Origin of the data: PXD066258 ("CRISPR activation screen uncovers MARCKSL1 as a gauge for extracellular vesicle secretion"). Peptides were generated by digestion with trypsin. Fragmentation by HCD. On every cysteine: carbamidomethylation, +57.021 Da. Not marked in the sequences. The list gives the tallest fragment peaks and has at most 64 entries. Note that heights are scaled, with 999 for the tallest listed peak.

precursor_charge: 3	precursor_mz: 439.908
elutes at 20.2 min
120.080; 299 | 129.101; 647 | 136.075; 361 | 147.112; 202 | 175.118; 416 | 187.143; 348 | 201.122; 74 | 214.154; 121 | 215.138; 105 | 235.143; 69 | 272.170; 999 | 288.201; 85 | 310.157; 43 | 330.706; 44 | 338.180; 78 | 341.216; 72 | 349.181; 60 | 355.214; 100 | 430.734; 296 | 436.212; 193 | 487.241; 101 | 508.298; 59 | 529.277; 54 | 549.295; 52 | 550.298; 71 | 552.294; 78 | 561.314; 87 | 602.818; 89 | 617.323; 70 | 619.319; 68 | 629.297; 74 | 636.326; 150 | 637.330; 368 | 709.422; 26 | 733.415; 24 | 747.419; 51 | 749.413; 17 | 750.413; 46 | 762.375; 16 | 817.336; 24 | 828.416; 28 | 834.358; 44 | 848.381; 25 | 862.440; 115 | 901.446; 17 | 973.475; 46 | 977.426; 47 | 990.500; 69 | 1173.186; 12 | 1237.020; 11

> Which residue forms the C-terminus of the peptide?
The residue is lysine (K).

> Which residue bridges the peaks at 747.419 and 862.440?
Spacing 115.021 -> aspartate (D), residue mass 115.027.

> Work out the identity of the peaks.
147.112 -> y1 +K; 619.319 -> y5; 747.419 -> y6 +K; 862.440 -> y7 +D; 990.500 -> y8 +Q; 552.294 -> y9++ +L; 602.818 -> y10++ +T; 215.138 -> b2 +IT; 129.101 -> y1-H2O; 973.475 -> y8-NH3; 487.241 -> y8-NH3++; 187.143 -> a2

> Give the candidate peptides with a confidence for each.
ITLQDKQNMVK
Chance of being right: 99%
Also possible: n/a